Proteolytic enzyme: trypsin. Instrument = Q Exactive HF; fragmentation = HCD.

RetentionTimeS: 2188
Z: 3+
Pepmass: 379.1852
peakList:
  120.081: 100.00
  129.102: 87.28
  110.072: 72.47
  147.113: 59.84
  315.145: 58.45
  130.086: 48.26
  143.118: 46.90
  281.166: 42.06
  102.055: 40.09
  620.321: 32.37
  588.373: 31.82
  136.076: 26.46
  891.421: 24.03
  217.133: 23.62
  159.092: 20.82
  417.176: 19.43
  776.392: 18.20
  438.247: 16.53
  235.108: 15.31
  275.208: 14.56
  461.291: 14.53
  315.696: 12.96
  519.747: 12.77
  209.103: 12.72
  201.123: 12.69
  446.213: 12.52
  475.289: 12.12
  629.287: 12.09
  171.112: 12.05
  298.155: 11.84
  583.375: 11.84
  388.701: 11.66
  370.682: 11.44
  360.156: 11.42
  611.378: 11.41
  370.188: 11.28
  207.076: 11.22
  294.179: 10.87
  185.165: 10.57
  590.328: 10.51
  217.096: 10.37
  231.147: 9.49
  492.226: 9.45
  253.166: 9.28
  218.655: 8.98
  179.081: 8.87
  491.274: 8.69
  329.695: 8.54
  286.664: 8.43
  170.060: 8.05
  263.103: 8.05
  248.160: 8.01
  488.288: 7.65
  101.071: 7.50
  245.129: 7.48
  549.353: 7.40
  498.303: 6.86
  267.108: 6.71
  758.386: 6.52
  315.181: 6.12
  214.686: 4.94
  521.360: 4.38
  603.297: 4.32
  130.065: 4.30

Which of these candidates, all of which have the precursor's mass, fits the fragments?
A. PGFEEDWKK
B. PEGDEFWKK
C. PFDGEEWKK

Answer: C

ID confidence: confident, 99%
Annotated peaks:
120.081,Imm-F
129.102,y1-H2O
147.113,y1
130.086,y1-NH3
102.055,Imm-E
891.421,y7
217.133,a2
159.092,Imm-W
417.176,b4
776.392,y6
275.208,y2
461.291,y3
519.747,y8^2
446.213,y7^2
388.701,y6^2
360.156,b3
590.328,y4
231.147,y3^2
286.664,y4-H2O^2
245.129,b2
758.386,y6-H2O